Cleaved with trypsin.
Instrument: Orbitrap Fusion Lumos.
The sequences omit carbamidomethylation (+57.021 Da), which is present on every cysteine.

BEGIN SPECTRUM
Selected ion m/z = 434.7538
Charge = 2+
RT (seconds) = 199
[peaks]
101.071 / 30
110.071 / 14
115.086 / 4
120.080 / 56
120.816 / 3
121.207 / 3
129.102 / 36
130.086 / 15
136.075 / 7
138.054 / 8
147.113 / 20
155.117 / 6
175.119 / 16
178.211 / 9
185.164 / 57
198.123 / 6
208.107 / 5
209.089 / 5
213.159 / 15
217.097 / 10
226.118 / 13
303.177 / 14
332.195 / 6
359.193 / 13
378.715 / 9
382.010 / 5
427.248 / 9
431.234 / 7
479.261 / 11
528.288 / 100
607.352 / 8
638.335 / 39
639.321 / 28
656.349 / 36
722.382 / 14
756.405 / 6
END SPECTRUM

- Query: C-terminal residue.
  Residue: arginine (R).

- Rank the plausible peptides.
  1. LVQPQGAR 0.98

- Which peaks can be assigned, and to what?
  - y5, 528.288
- a2, 185.164
- y6, 656.349
- imm(Q), 101.071
- y6-NH3, 639.321
- y1, 175.119
- b2, 213.159
- y3, 303.177
- int(QP), 226.118
- y4, 431.234
- int(QP-CO), 198.123

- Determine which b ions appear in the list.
  b2.

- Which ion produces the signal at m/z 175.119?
  That peak, m/z 175.119, is y1: the last residue (R), charge 1+.

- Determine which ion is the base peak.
  m/z 528.288 is assigned as y5, that is, the last 5 residues (PQGAR), charge 1+.

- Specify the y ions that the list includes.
  y1, y3, y4, y5 and y6.